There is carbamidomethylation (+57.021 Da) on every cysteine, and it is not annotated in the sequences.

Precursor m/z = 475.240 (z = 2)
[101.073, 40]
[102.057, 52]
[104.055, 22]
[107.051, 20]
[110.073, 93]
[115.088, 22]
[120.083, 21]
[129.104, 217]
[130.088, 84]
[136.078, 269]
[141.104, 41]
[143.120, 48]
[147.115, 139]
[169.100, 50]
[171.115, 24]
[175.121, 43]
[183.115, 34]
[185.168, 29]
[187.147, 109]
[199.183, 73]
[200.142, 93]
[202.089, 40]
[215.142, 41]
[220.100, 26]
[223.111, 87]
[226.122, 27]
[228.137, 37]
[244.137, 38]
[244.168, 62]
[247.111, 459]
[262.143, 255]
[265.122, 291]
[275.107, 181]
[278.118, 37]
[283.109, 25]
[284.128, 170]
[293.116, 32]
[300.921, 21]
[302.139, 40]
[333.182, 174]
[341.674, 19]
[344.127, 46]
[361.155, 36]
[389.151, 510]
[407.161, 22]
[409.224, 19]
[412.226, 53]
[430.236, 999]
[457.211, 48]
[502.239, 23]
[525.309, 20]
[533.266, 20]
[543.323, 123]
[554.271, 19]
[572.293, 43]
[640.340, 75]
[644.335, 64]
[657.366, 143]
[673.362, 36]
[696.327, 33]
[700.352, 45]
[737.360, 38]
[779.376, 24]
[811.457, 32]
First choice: EYNLPADK
Confidence: near certain, 99%
Modifications: none | Formula: C42H64N10O15 | Calculated monoisotopic mass: 948.4553 Da | Explained intensity: 68% | Cleavages seen: 6 of 7 | Stretches of unproven order: E1-Y2
Matched peaks: 430.236 y4, 389.151 b3-H2O, 265.122 a2, 136.078 imm Y, 262.143 y2, 129.104 y1-H2O, 275.107 b2-H2O, 333.182 y3, 284.128 int(PAD), 657.366 y6, 147.115 y1, 543.323 y5, 200.142 int(NL-CO), 130.088 y1-NH3, 640.340 y6-NH3, 412.226 y4-H2O, 102.057 a1, 169.100 int(PA), 141.104 int(PA-CO), 228.137 int(NL), 278.118 int(YN), 293.116 b2, 502.239 b4-H2O, 407.161 b3, 525.309 y5-H2O

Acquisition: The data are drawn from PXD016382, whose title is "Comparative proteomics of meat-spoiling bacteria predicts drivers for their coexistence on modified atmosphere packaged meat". Recorded for this sample: material: bacterial cells; medium: meat simulation medium; time: exponential growth phase. Proteolysis was carried out with trypsin. Precursors were fragmented using HCD; instrument: Q Exactive HF-X.